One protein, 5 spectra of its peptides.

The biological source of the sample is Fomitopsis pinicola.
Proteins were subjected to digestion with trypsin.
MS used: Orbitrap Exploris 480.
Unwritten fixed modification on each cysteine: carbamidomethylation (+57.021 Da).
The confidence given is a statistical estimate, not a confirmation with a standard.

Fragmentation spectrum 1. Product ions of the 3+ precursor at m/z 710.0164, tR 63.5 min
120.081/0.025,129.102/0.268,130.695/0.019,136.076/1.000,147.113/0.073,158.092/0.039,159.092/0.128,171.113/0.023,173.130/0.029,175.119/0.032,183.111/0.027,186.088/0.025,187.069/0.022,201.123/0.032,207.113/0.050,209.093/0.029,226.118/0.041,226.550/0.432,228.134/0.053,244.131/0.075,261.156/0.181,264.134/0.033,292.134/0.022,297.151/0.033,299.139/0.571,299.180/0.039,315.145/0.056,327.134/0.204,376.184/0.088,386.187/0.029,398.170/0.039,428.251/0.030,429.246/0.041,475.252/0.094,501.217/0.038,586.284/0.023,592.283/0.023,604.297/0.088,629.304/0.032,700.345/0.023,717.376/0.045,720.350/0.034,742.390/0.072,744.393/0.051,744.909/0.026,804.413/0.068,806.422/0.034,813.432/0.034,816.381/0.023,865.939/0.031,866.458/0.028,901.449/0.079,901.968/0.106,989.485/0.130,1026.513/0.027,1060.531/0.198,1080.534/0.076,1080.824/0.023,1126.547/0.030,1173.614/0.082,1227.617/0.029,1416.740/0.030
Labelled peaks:
ion	m/z
y1 +K	147.113
y2 +N	261.156
y3 +D	376.184
y4 +V	475.252
y5 +E	604.297
y6 +L	717.376
y7 +S	804.413
y9 +GQ	989.485
y10 +A	1060.531
y11 +I	1173.614
y13 +DK	1416.740
y14++ +A	744.393
y16++ +GW	865.939
y17++ +A	901.449
b2 +YY	327.134
b3 +A	398.170
y1-H2O	129.102
y2-NH3	244.131
y5-H2O	586.284
y6-NH3	700.345
a2	299.139
internal-GQ-CO	158.092
internal-SL-CO	173.130
internal-SL-H2O	183.111
internal-GQ	186.088
internal-SL	201.123
internal-AGW	315.145
internal-ADKI	428.251
immonium Y	136.076
immonium W	159.092
Rank 1: YYAGWADKIAGQSLEVDNK
Assignment confidence: 99%

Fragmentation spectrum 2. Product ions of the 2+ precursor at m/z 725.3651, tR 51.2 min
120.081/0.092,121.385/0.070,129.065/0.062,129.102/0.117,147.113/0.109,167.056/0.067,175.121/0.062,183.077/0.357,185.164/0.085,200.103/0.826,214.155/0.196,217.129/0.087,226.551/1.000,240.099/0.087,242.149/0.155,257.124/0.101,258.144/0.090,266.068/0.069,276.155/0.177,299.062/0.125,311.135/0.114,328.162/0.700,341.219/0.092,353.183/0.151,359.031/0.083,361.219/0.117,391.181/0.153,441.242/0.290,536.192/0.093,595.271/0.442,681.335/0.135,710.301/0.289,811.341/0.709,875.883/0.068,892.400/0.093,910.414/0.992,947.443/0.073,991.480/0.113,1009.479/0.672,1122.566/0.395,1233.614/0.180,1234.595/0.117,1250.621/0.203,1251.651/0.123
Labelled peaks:
ion	m/z
y1 +K	147.113
y2 +E	276.155
y3 +D	391.181
y5 +GF	595.271
y6 +D	710.301
y7 +T	811.341
y8 +V	910.414
y9 +V	1009.479
y10 +L	1122.566
y11 +Q	1250.621
b2 +AQ	200.103
b3 +Q	328.162
b4 +L	441.242
y1-H2O	129.102
y2-H2O	258.144
y8-H2O	892.400
y9-H2O	991.480
y11-NH3	1233.614
y12-NH3++	681.335
b2-NH3	183.077
b3-NH3	311.135
internal-QL-CO	214.155
internal-QL	242.149
internal-QQ	257.124
internal-QLV	341.219
immonium F	120.081
Rank 1: AQQLVVTDGFDEK
Assignment confidence: 99%

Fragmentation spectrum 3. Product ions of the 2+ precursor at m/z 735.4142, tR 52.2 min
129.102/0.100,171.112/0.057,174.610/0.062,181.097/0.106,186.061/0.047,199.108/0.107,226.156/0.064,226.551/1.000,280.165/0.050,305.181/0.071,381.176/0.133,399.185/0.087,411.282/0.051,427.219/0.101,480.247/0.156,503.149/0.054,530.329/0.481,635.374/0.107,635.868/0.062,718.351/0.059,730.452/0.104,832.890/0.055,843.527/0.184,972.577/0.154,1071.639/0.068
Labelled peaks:
ion	m/z
y3 +TGK	305.181
y5 +PK	530.329
y7 +TV	730.452
y8 +I	843.527
y9 +E	972.577
y10 +V	1071.639
y12++ +PT	635.374
b4	399.185
y1-H2O	129.102
b4-H2O	381.176
b5-H2O	480.247
internal-PT-CO	171.112
internal-PT-H2O	181.097
internal-PT	199.108
internal-PK	226.156
internal-PTVE	427.219
Rank 1: (+42.01)-SAPTVEITVPKTGK
Assignment confidence: 99%

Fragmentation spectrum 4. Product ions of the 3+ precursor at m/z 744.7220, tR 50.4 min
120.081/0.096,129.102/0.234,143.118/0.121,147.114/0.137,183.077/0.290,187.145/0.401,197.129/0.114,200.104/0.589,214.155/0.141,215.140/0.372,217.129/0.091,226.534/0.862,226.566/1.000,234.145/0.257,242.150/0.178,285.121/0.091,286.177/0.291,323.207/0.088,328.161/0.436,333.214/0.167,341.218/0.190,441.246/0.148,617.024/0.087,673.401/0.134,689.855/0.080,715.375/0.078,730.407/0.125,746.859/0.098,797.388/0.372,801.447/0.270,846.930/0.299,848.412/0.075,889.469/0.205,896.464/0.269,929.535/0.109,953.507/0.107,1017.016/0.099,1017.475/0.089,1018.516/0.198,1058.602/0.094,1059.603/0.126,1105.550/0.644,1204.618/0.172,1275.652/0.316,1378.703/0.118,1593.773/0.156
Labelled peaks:
ion	m/z
y1 +K	147.114
y2 +S	234.145
y3 +V	333.214
y8	730.407
y9 +A	801.447
y10 +K	929.535
y11 +E	1058.602
y15++	746.859
y16 +T	1593.773
y16++	797.388
y17++ +V	846.930
y18++ +V	896.464
y20++ +QL	1017.016
b2 +AQ	200.104
b3 +Q	328.161
b4 +L	441.246
y1-H2O	129.102
b2-NH3	183.077
internal-QLV	341.218
immonium F	120.081
Rank 1: AQQLVVTDGFDEKASGGPVVSK
Assignment confidence: 99%
Probable second peptide in the scan: TIAVSESESGIQIR (2+, m/z 745.40): b2 215.140, b3 286.177, y6 673.401, y8 889.469, y9 1018.516, y10 1105.550, y11 1204.618, y12 1275.652

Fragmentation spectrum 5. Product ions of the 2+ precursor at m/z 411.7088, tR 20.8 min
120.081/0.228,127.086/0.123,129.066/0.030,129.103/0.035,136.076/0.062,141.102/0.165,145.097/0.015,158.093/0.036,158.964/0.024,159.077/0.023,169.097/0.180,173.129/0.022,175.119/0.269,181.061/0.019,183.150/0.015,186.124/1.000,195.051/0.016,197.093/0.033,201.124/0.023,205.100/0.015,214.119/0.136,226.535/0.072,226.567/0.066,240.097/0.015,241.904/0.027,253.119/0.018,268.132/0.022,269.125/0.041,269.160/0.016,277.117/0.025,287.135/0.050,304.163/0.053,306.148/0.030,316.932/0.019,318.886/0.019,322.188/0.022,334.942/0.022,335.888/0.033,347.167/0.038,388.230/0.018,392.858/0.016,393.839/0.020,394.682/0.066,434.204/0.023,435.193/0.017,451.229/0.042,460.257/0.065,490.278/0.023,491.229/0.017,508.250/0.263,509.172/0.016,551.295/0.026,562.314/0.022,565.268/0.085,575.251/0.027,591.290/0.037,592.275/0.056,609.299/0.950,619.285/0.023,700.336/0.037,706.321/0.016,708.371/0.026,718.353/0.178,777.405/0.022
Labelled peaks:
ion	m/z
y1 +R	175.119
y2 +E	304.163
y3 +F	451.229
y4 +G	508.250
y5 +T	609.299
y6 +V	708.371
b2 +NV	214.119
y1-NH3	158.093
y2-NH3	287.135
y3-NH3	434.204
y4-NH3	491.229
y5-H2O	591.290
y5-NH3	592.275
b2-NH3	197.093
a2	186.124
internal-TG	159.077
internal-VT-CO	173.129
internal-VT	201.124
internal-FE	277.117
internal-TGF	306.148
immonium F	120.081
Rank 1: NVTGFER
Assignment confidence: 99%

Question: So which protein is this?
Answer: Aldehyde dehydrogenase domain-containing protein (FOMPIDRAFT_1168103, S8DXK2, Fomitopsis schrenkii).

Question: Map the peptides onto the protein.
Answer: SAPTVEITVPKTGK (2-15), NVTGFER (79-85), YYAGWADKIAGQSLEVDNK (132-150), AQQLVVTDGFDEK (328-340), AQQLVVTDGFDEKASGGPVVSK (328-349).

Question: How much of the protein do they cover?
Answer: The sequence coverage is 62 of 505 residues, equal to 12%.